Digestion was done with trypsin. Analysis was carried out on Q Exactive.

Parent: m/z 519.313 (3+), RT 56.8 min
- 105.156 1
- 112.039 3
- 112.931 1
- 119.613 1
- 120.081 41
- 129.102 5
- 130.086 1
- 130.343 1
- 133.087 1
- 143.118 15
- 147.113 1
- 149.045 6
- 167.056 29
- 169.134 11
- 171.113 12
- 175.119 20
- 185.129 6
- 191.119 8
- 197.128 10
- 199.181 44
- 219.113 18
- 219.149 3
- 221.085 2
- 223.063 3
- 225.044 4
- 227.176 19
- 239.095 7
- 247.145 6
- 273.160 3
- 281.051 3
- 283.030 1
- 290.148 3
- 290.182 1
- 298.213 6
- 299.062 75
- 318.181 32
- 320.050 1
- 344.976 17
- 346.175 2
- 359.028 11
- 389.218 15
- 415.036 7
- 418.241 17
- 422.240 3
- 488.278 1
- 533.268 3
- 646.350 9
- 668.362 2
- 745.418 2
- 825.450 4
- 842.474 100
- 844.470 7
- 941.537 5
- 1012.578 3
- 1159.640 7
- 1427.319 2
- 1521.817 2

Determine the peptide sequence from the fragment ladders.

The precursor has m/z 519.313 and charge 3+, which gives a neutral mass of 1554.917 Da.

y series, reading in from the C-terminus, initial value water plus a proton (19.018):
y1 175.119: +156.101 = R
y2 290.148: +115.029 = D
y3 418.241: +128.093 = K
y4 533.268: +115.027 = D
y5 646.350: +113.082 = L/I
y6 745.418: +99.068 = V
y7 842.474: +97.056 = P
y8 941.537: +99.063 = V
y9 1012.578: +71.041 = A
y10 1159.640: +147.062 = F
Last y -> MH+ (whole peptide): 396.28 = residues not identified by this step

b series, read from the N-terminus, beginning at a proton (1.007):
b2 227.176: +226.169 = a gap consistent with L/I + L/I
b3 298.213: +71.037 = A

The complement of y 1159.640 lies 99.08 from b 298.213: V

The steps fix <226.169>AVFAVPVLDKDR, where a mass stands for residues that they leave open. Read L as L or I.

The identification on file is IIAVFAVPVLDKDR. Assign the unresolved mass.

Gap 226.169 -> II (226.168)
Total: 1554.913 Da calculated, 1554.917 Da from the precursor.

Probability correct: 0.99
What each peak is:
842.474 y7
199.181 a2
120.081 imm. F
318.181 AVF internal
175.119 y1
227.176 b2
219.113 FA internal
418.241 y3
389.218 AVFA internal
143.118 AV-CO internal
171.113 AV internal
169.134 VP-CO internal
197.128 VP internal
646.350 y5
191.119 FA-CO internal
1159.640 y10
185.129 IA internal
247.145 VF internal
298.213 b3
941.537 y8
825.450 y7-NH3
533.268 y4
219.149 VF-CO internal
1012.578 y9
290.148 y2
745.418 y6
668.362 PVLDKD internal